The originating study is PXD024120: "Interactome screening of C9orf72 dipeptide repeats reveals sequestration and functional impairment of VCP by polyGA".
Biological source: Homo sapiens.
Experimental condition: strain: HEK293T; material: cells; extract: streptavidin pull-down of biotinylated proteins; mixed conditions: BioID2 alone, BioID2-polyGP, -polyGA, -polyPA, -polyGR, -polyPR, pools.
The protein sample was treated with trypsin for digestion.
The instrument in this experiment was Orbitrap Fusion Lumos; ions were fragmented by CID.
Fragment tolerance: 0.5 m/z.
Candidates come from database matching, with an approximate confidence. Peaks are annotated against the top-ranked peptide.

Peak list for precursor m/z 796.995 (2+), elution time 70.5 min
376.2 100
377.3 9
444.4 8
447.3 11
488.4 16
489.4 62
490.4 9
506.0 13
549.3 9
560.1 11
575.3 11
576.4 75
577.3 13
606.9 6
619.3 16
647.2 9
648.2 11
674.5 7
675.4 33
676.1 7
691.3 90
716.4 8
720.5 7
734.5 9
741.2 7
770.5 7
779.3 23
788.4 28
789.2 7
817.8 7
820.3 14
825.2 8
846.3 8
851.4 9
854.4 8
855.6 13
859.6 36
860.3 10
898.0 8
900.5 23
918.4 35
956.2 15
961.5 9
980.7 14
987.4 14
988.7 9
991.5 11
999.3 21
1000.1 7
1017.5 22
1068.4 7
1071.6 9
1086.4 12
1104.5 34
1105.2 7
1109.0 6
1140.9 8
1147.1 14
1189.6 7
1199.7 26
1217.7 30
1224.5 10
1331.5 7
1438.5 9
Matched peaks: 376.2 y1, 377.3 y1 iso1, 489.4 y2, 490.4 y2 iso1, 576.4 y3, 577.3 y3 iso1, 675.4 y4, 716.4 b7-H2O, 734.5 b7, 770.5 y5-H2O, 859.6 y6, 900.5 b9-H2O, 918.4 b9, 1017.5 b10, 1071.6 y8, 1104.5 b11, 1189.6 a12, 1199.7 b12-H2O, 1217.7 b12
ID: LFSSSLVAIVSLK(+229.16)
How sure: high, 99%
PTMs: a TMT 6/10/11-plex tag on K13 | Formula: C72[13C]4H130N15[15N]O20 | Cleavages seen: 6 of 12 | Source protein: WD repeat domain phosphoinositide-interacting protein 2 (WIPI2, Q9Y4P8) | Protein positions: 82-94 | Protein's organism: Homo sapiens | Residues the ladder does not order: L1-S5, L6-V7, A8-I9